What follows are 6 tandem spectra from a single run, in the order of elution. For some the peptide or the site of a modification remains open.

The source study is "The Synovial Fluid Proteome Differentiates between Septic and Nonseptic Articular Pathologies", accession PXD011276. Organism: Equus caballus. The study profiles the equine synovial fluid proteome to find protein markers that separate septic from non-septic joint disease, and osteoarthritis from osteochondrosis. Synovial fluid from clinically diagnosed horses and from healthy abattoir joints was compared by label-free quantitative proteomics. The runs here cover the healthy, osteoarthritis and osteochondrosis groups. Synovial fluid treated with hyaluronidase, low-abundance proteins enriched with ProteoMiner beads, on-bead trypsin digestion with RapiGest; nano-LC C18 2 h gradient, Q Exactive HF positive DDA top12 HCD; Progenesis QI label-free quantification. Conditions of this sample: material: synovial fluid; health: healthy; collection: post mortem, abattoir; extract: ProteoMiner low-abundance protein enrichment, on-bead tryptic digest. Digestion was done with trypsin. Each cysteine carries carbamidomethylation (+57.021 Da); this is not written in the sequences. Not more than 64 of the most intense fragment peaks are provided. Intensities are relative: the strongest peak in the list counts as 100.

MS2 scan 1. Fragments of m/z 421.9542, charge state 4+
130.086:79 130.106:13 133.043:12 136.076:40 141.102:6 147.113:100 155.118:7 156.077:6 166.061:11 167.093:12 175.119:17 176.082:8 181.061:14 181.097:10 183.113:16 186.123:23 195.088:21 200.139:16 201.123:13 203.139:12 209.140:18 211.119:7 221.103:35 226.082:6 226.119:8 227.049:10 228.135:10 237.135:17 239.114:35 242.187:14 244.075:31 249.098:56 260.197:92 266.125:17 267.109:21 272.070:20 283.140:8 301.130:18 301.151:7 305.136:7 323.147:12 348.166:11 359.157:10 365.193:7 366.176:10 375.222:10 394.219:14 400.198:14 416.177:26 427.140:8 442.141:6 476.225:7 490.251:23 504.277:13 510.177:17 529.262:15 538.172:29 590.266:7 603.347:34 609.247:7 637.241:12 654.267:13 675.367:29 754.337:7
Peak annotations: y1 = 147.113, y2 = 260.197, y3 = 375.222, y4 = 490.251, y6 = 675.367, y1-NH3 = 130.086, y2-H2O = 242.187, b2-H2O = 272.070, b4-H2O = 538.172, b5-H2O = 637.241, int. GKD = 301.151, int. EHV-H2O = 348.166, int. KDD = 359.157, int. HVQ = 365.193, int. EHV = 366.176, int. GKDD = 416.177, int. CEH = 427.140, Imm-C(cam) = 133.043
Rank 1: ECEHVQNLGKDDLK
Chance of being right: 90%
Could also be: none found
Explained intensity: 41%
Backbone bonds with an ion: 5 of 13
Residues the ladder does not order: E1-L8, G9-K10

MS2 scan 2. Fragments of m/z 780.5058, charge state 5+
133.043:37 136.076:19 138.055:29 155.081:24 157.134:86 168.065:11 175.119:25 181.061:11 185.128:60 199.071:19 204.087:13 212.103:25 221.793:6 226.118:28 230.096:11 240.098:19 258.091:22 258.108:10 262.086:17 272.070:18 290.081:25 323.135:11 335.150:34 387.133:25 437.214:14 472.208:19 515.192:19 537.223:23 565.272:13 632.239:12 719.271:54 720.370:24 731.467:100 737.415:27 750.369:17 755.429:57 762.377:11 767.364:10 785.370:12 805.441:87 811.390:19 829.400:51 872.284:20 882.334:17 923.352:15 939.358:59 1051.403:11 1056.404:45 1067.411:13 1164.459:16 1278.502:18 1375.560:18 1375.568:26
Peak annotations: y1 = 175.119, y2 = 335.150, y3 = 472.208, y4 = 632.239, y5 = 719.271, y6 = 882.334, y7 = 939.358, y8 = 1067.411, y9 = 1164.459, y11 = 1278.502, y12 = 1375.560, b2 = 185.128, b6 = 565.272, b10 = 1056.404, a2 = 157.134, int. PGG = 212.103, int. AAD = 258.108, int. PCE = 387.133, int. PGGPQ = 437.214, int. PCEQ = 515.192, int. PCAHA = 537.223, Imm-C(cam) = 133.043, Imm-Y = 136.076
Rank 1: LAADGHSCEDPCAHAPCEQQCEPGGPQGYSCHCR
Chance of being right: 90%
Could also be: none found
Explained intensity: 47%
Backbone bonds with an ion: 14 of 33
Residues the ladder does not order: L1-A2, A3-H6, S7-D10, P11-E22

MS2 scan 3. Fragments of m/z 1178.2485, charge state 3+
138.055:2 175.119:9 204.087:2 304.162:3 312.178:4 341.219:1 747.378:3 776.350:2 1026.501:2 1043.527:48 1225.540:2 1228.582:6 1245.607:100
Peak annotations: y1 = 175.119, b10 = 1043.527, b24++ = 1245.607, b10-NH3 = 1026.501
Rank 1: SLREAQAGETEEAETVSAM[+15.9949]ALLSVGAEQAQAAAAR
Chance of being right: 60%
Could also be: none found

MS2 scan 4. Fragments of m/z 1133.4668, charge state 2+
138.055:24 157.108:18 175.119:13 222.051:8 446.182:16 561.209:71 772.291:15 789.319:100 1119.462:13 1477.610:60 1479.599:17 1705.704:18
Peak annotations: y1 = 175.119, y14 = 1477.610, b3 = 446.182, b4 = 561.209, b6 = 789.319, y1-H2O = 157.108, b6-NH3 = 772.291
Rank 1: RCEDLDGVICGGHGTCSCGR
Chance of being right: 60%
Could also be: none found

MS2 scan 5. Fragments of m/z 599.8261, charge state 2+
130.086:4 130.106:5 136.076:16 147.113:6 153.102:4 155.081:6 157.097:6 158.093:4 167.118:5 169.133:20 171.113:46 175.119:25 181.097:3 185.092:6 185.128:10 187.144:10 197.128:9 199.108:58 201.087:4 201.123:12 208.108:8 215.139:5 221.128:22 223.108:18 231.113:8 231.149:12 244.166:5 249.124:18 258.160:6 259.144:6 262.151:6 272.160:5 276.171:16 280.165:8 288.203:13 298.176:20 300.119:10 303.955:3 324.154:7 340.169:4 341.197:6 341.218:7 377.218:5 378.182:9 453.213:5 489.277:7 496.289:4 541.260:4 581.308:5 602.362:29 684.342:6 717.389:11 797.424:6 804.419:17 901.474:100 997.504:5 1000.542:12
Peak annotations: y1 = 175.119, y2 = 262.151, y4 = 489.277, y5 = 602.362, y6 = 717.389, y7 = 804.419, y8 = 901.474, y9 = 1000.542, b2 = 199.108, b3 = 298.176, y1-NH3 = 158.093, b2-H2O = 181.097, b3-H2O = 280.165, b4-H2O = 377.218, a2 = 171.113, int. PS-CO = 157.097, int. PV-CO = 169.133, int. PS = 185.092, int. PV = 197.128, int. PSD = 300.119, int. IQV = 341.218, int. PSDIQ = 541.260
Rank 1: TPVPSDIQVSR
Chance of being right: 99%
Could also be: none found
Explained intensity: 59%
Backbone bonds with an ion: 8 of 10
Residues the ladder does not order: T1-P2, Q8-V9
Likely also present: SLAELSGHLDR (2+, m/z 599.32): b2 = 201.123, b3 = 272.160, y6 = 684.342, y7 = 797.424, y9 = 997.504

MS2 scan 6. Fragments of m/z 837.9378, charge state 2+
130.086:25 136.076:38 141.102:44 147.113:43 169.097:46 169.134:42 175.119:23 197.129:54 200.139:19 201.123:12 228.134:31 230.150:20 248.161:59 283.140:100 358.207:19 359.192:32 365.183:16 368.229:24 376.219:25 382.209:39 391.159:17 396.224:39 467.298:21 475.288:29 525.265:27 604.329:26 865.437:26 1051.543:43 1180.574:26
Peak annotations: y1 = 147.113, y2 = 248.161, y3 = 376.219, y4 = 475.288, y5 = 604.329, y7 = 865.437, y9 = 1051.543, y10 = 1180.574, b2 = 197.129, b4 = 382.209, y1-NH3 = 130.086, y2-H2O = 230.150, y3-H2O = 358.207, y3-NH3 = 359.192, b4-NH3 = 365.183, a2 = 169.134, int. PA-CO = 141.102, int. PA = 169.097, int. NL-CO = 200.139, int. NL = 228.134, int. PAN = 283.140, int. NFE = 391.159, int. PANL = 396.224, int. PANLE = 525.265
Rank 1: VPANLESVNFEVQTK
Chance of being right: 99%
Could also be: none found
Explained intensity: 88%
Backbone bonds with an ion: 10 of 14
Residues the ladder does not order: V1-P2, A3-N4, S7-V8, N9-F10